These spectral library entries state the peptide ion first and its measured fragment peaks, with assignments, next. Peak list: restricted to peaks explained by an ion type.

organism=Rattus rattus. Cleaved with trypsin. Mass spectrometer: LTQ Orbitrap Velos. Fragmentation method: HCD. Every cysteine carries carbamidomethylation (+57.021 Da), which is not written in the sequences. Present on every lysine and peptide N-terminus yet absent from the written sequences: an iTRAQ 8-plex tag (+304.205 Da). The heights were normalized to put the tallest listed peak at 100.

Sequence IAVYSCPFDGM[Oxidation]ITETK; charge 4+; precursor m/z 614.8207
102.055 3 imm(E)
133.043 25 imm(C(cam))
136.076 75 imm(Y)
203.102 7 internal TE-CO
205.064 5 internal GM[Oxidation]
217.134 24 internal PF-CO
231.098 6 internal TE
233.092 5 internal YS-H2O
245.129 9 internal PF
248.071 4 internal SC
251.103 4 internal YS
305.210 13 whole tag
320.093 8 internal DGM[Oxidation]
334.181 3 internal AVY
360.156 20 internal PFD
390.302 5 a1
417.178 12 internal PFDG
418.295 54 b1
451.316 29 y1
467.159 3 internal FDGM[Oxidation]
489.332 100 b2
552.363 40 y2
560.405 13 a3
564.212 12 internal PFDGM[Oxidation]
588.400 96 b3
663.396 8 y3-H2O
681.407 17 y3
697.881 4 y10-CH4SO(2+)
729.877 9 y10(2+)
751.463 17 b4
764.451 5 y4-H2O
782.456 25 y4
820.487 12 b5-H2O
838.492 6 b5
895.537 6 y5
980.513 5 b6-H2O
981.508 5 b6-H2O 13C
998.526 4 b6
Est. probability: 99%

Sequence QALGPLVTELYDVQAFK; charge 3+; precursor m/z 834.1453
102.055 7 imm(E)
136.076 24 imm(Y)
155.081 8 internal GP
183.112 10 internal VT-H2O
183.149 10 internal PL-CO
201.123 4 internal VT
203.102 6 internal TE-CO
211.144 6 internal PL
213.087 5 internal TE-H2O
228.134 5 internal VQ
231.097 21 internal TE
249.159 5 internal LY-CO
268.166 6 internal LGP
277.153 5 internal LY
279.097 10 internal YD
305.208 7 whole tag
392.182 9 internal LYD
405.273 4 a1
433.268 55 b1
451.315 31 y1
476.311 10 a2
504.305 54 b2
589.394 9 a3
598.383 24 y2
617.388 58 b3
669.418 17 y3
674.410 100 b4
856.554 15 a6
884.548 57 b6
955.619 5 a7
983.613 15 b7
1066.645 5 b8-H2O
1213.699 7 b9
Est. probability: 99%